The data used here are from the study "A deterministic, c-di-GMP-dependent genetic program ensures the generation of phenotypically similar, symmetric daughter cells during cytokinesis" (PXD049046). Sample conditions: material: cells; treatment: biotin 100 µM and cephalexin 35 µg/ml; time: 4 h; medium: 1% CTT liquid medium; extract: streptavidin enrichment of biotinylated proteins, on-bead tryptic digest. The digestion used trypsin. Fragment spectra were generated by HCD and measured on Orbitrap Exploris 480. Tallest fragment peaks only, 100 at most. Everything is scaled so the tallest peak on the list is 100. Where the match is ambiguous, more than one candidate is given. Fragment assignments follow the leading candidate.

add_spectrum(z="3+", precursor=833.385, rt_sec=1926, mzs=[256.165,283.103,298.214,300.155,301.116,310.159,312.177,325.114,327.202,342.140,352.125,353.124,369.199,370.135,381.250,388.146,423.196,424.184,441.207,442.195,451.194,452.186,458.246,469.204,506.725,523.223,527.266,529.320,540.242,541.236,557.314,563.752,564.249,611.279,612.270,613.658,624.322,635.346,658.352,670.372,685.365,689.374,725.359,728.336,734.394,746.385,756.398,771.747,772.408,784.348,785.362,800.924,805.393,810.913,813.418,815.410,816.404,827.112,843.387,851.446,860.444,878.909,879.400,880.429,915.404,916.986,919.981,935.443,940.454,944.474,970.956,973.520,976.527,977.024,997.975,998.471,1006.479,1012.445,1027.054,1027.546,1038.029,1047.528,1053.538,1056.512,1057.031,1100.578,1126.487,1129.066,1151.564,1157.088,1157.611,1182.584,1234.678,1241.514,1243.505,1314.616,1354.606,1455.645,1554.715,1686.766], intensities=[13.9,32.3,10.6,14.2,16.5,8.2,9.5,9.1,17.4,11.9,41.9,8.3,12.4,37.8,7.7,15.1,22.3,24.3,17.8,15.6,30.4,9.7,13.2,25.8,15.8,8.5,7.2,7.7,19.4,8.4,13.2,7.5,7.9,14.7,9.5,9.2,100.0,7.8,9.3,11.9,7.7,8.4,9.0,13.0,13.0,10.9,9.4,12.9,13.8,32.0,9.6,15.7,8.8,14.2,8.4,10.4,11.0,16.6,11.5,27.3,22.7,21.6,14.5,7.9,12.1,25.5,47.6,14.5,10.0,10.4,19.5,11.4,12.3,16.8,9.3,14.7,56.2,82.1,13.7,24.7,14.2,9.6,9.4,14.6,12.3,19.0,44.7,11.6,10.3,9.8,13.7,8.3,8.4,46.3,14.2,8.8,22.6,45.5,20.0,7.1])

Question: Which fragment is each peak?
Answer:
y6	624.322
y9	1012.445
y19^2	1006.479
y11	1241.514
y13	1455.645
y10	1126.487
b4-H2O	370.135
b3-H2O	283.103
y7	784.348
b5-H2O	469.204
y12	1354.606
y16^2	878.909
y14	1554.715
y18^2	970.956
b6-H2O	540.242
internal AALA	327.202
b3	301.116
y9^2	506.725
b4	388.146
y19-NH3^2 isotope	998.471
b7-H2O	611.279
y17^2	935.443
internal AAL	256.165
y13^2	728.336
y3	369.199
y8	915.404
y15^2	843.387
b7-NH3	612.270
y2	312.177
y19-NH3^2	997.975
b8-NH3	725.359
b6-NH3	541.236
b9	813.418
y10^2 isotope	564.249
y10^2	563.752
y5	527.266

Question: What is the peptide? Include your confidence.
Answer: EGNSVAALAMVTLDNPMC(+57.02)PGTGHR, fairly high, 90%